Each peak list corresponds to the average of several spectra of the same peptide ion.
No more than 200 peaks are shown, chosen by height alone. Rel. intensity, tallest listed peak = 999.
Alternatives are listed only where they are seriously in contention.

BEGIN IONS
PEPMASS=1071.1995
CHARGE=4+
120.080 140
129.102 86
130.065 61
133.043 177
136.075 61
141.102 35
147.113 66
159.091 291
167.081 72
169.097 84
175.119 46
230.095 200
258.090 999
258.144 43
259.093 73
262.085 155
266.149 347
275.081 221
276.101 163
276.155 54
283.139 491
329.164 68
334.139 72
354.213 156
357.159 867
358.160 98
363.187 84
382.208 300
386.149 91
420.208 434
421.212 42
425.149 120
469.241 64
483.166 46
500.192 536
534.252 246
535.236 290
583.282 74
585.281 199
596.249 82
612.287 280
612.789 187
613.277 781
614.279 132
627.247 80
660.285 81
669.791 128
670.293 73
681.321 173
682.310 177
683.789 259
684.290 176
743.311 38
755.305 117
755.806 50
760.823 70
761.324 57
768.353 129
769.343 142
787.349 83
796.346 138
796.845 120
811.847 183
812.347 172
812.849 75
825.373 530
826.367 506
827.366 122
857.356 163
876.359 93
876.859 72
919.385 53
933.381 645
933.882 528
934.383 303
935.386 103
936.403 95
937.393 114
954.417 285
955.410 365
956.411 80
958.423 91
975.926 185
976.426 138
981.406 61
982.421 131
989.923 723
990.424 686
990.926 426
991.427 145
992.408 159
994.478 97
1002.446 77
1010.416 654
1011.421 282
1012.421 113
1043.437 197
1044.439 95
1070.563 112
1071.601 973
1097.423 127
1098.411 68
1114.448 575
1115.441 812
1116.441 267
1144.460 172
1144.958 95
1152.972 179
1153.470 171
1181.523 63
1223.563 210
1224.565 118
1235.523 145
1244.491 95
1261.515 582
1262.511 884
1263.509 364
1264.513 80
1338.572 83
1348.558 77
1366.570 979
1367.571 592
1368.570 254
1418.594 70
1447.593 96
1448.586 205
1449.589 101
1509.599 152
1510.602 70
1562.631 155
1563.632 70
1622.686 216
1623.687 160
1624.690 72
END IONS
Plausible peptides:
1. PC(cam)VPPSC(cam)HGC(cam)TLPGAC(cam)NIPANVSNC(cam)NWFC(cam)EGSFNGSEK: 99%
Matched intensity: 63%
Source protein: Keratin, type I cuticular Ha3-I (KRT33A, O76009)
Labelled peaks: 147.11 y1, 276.16 y2, 363.19 y3, 420.21 y4, 534.25 y5, 681.32 y6, 768.35 y7, 825.37 y8, 954.42 y9, 1114.45 y10, 1261.52 y11, 1447.59 y12, 258.09 b2, 357.16 b3, 992.41 b9, 627.25 b11++, 1366.57 b12, 683.79 b12++, 760.82 b14++, 796.35 b15++, 876.36 b16++, 933.38 b17++, 989.92 b18++, 129.10 y1-H2O, 258.14 y2-H2O, 936.40 y9-H2O, 937.39 y9-NH3, 1097.42 y10-NH3, 1348.56 b12-H2O, 981.41 b18-NH3++, 230.10 a2, 329.16 a3, 1338.57 a12, 141.10 PA-CO internal, 169.10 PA internal, 262.09 C(cam)T internal, 275.08 C(cam)N internal, 283.14 PAN internal, 382.21 PANV internal, 386.15 PGAC(cam) internal, 469.24 PANVS internal, 500.19 PGAC(cam)N internal, 583.28 PANVSN internal, 613.28 PGAC(cam)NI internal, 120.08 immonium F, 133.04 immonium C(cam), 159.09 immonium W, 259.09 b2 isotope, 358.16 b3 isotope, 421.21 y4 isotope, 614.28 PGAC(cam)NI internal isotope, 684.29 b12++ isotope, 761.32 b14++ isotope, 796.85 b15++ isotope, 826.37 y8 isotope, 827.37 y8 2nd isotope, 876.86 b16++ isotope, 933.88 b17++ isotope, 934.38 b17++ 2nd isotope, 990.42 b18++ isotope, 990.93 b18++ 2nd isotope, 991.43 b18++ 3rd isotope, 1098.41 y10-NH3 isotope, 1262.51 y11 isotope, 1263.51 y11 2nd isotope, 1264.51 y11 3rd isotope, 1367.57 b12 isotope, 1368.57 b12 2nd isotope

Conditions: The biological material was derived from Homo sapiens. Precursor fragmentation: HCD.